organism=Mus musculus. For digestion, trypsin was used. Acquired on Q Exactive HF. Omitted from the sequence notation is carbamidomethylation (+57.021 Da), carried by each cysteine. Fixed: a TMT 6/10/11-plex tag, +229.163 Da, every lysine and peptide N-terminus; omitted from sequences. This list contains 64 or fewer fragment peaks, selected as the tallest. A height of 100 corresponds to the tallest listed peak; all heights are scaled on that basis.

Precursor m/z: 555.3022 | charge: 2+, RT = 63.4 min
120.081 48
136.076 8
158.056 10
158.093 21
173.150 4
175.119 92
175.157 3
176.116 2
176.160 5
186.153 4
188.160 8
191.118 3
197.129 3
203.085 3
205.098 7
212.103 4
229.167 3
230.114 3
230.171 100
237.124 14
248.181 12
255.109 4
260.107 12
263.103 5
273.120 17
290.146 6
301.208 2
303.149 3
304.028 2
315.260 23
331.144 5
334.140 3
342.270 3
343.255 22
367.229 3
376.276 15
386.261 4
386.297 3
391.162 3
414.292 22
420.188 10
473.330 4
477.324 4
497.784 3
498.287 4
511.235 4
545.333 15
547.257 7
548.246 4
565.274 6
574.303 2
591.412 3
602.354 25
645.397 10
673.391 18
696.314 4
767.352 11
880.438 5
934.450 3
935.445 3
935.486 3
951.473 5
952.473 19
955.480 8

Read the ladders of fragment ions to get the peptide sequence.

Neutral precursor mass: 1108.590 Da, from m/z 555.3022 at charge 2+.

Here is the y series, read from the C-terminus and starting from water plus a proton (19.018):
y1 175.119: +156.101 = R
y2 290.146: +115.027 = D
y? 565.274: +275.128 = a gap that may be F + Q (this step gives no order)
y? 696.314: +131.040 = M
y? 767.352: +71.038 = A
Gap between the last y ion and the whole peptide (MH+): 342.25 = L/I with the terminal +229.16

Beginning at a proton (1.007), read the b ions from the N-terminus:
b1 343.255: +342.248 = L/I with the terminal +229.16
b2 414.292: +71.037 = A
b3 545.333: +131.041 = M
b4 602.354: +57.021 = G
b5 673.391: +71.037 = A
b7 935.486: +262.095 = a gap that may be D + F, or M + M (this step gives no order)
Delta mass, final b ion to full peptide (MH+ minus water): 156.10 = R

b 673.391 plus y 290.146 differs from the neutral mass plus two protons by 147.07 = F

Matched peptide: IAMGAFDR. Calculated mass: 1108.590 Da. Caveat: nothing in these steps tells L from I.

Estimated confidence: near certain, 99%
Interpreted peaks:
mz,ion
175.119,y1
290.146,y2
565.274,y5
696.314,y6
767.352,y7
343.255,b1
414.292,b2
545.333,b3
602.354,b4
673.391,b5
935.486,b7
158.093,y1-NH3
273.120,y2-NH3
420.188,y3-NH3
548.246,y5-NH3
315.260,a1
386.297,a2
645.397,a5
203.085,int AM
260.107,int AMG
263.103,int FD
331.144,int AMGA
334.140,int AFD
391.162,int GAFD
120.081,imm(F)
230.171,tag ion